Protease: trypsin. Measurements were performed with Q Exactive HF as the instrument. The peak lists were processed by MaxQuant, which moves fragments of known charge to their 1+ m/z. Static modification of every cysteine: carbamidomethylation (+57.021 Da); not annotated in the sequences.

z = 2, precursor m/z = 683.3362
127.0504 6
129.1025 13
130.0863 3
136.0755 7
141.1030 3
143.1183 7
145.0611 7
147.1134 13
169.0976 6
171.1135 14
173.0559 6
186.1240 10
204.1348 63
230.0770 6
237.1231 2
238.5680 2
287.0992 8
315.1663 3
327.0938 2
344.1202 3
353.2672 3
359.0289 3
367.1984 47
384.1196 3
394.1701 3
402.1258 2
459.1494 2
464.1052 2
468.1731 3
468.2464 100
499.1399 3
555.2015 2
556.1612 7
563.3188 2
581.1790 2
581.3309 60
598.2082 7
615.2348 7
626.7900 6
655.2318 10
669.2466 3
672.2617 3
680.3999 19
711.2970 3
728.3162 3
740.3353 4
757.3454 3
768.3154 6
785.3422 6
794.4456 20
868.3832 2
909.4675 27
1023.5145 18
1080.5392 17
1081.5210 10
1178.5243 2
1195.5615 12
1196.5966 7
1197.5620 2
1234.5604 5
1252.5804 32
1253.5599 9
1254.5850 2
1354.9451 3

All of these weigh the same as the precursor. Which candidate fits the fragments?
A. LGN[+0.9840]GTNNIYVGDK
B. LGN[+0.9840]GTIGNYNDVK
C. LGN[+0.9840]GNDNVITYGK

It is C, LGN[+0.9840]GNDNVITYGK. b and y ions matched in the spectrum: 7 for A, 7 for B and 15 for C.

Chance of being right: 98%
Explained peaks:
129.1025,y1-H2O
130.0863,y1-NH3
136.0755,Imm-Y
143.1183,a2
145.0611,internal GN[+0.9840]-CO
147.1134,y1
171.1135,b2
173.0559,internal GN[+0.9840]
186.1240,y2-H2O
204.1348,y2
230.0770,internal ND
287.0992,internal N[+0.9840]GN
344.1202,internal NDN
367.1984,y3
402.1258,internal N[+0.9840]GND
468.2464,y4
555.2015,b6-NH3
563.3188,y5-H2O
581.3309,y5
626.7900,y12++
669.2466,b7-NH3
680.3999,y6
757.3454,a8
768.3154,b8-NH3
785.3422,b8
794.4456,y7
909.4675,y8
1023.5145,y9
1080.5392,y10
1195.5615,y11
1252.5804,y12